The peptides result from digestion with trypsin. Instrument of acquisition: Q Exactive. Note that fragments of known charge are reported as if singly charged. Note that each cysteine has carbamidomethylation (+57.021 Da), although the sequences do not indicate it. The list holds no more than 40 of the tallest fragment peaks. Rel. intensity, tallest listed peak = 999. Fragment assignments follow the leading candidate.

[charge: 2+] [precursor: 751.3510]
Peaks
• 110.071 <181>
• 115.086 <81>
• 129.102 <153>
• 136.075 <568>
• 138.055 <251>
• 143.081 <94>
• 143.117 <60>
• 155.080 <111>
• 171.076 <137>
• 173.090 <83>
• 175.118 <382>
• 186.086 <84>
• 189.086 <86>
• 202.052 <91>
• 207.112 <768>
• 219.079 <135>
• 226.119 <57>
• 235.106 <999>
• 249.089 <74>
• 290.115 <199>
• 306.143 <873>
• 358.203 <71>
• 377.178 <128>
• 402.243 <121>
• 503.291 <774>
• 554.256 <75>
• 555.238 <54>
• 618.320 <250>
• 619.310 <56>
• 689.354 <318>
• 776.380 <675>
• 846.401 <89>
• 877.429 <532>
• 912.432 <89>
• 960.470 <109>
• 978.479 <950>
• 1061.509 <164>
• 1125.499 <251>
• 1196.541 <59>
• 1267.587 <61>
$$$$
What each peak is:
175.118 y1 +R
402.243 y4 +GAV
503.291 y5 +T
618.320 y6 +D
689.354 y7 +A
776.380 y8 +S
877.429 y9 +T
978.479 y10 +T
1196.541 y12 +AM[Oxidation]
1267.587 y13 +A
235.106 b2 +AY
306.143 b3 +A
377.178 b4 +A
960.470 y10-H2O
1061.509 y11-CH4SO
554.256 y11-H2O++
207.112 a2
115.086 internal AA-CO
143.081 internal AA
171.076 internal TS-H2O
189.086 internal TS
219.079 internal AM[Oxidation]
249.089 internal M[Oxidation]T
290.115 internal AAM[Oxidation]
136.075 immonium Y
Top hit: AYAAM[Oxidation]TTSADTGAVR
P(correct): 0.99
Modified residues: oxidation on M5; Monoisotopic mass: 1500.6879 Da; Share of listed intensity explained: 84%; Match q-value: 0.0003